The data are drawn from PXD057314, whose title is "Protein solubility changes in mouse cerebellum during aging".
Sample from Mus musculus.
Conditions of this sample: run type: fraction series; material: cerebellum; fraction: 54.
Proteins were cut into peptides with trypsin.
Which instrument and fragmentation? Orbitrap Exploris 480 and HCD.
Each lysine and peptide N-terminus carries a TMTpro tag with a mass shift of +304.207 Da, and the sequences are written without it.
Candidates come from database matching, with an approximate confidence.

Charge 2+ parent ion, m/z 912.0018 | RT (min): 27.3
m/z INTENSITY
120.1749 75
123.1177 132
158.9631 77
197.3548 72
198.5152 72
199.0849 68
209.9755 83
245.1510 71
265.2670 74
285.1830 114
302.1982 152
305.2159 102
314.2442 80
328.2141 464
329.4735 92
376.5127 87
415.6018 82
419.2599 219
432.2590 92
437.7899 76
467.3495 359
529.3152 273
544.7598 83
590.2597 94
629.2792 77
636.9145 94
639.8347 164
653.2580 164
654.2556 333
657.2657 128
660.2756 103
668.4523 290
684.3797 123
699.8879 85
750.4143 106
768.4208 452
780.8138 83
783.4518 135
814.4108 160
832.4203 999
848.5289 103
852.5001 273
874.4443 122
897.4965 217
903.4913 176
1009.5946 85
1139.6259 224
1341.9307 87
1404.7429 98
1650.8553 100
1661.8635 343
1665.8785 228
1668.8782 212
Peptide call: NHQLENHTIVGTR - secure, 99%
Modifications: only the fixed ones
Formula: C71[13C]7H128N24[15N]2O24
Precursor error: +6.6 ppm
Matched intensity: 17%
Bonds covered: 6 of 12
Source protein: Ankyrin repeat and sterile alpha motif domain-containing protein 1B (Anks1b, Q8BIZ1)
Residues: 678-690
Order not fixed by the main ion series: H2-Q3, L4-E5, H7-T8, V10-R13
Annotated peaks: y4 at 432.2590; y7 at 783.4518; y8 at 897.4965; y10 at 1139.6259; y12 at 1404.7429; b1 at 419.2599; b3 at 684.3797; b8++ at 639.8347; prec-NH3++ at 903.4913; cleaved tag at 305.2159